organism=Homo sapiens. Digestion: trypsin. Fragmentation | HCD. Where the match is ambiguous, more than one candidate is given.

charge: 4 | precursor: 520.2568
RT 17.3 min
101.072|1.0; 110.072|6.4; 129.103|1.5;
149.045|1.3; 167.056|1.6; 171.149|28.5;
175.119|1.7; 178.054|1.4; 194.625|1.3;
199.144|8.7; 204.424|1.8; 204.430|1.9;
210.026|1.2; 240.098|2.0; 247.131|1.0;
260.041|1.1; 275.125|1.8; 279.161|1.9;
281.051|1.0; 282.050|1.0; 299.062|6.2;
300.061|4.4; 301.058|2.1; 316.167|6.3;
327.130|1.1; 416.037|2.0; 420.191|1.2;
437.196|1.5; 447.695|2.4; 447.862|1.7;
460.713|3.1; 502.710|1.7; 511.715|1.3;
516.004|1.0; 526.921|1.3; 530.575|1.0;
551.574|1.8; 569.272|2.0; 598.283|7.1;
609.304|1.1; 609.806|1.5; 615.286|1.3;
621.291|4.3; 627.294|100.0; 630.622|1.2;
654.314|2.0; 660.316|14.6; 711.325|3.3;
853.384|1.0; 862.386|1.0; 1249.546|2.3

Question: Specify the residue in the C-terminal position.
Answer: R = arginine.

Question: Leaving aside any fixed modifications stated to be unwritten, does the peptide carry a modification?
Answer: No modification to report.

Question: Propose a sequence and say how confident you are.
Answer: VVSSQRPFQESSDNEGRR, very strong

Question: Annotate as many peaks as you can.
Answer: 627.294 y16 3+, 171.149 a2, 660.316 y17 3+, 199.144 b2, 598.283 y15 3+, 316.167 y5 2+, 711.325 y12 2+, 460.713 y8 2+, 569.272 y14 3+, 175.119 y1, 194.625 y3 2+, 101.072 imm Q, 516.004 precursor-NH3 4+

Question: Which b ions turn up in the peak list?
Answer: b2.

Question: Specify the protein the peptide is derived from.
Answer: E3 ubiquitin-protein ligase MARCHF7 (MARCHF7, Q9H992), residues 260 to 277.

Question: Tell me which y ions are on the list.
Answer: y1, y3, y5, y8, y12, y14, y15, y16 and y17.

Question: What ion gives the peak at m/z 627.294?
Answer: For m/z 627.294, the assignment is y16 3+: the last 16 residues (SSQRPFQESSDNEGRR), charge 3+.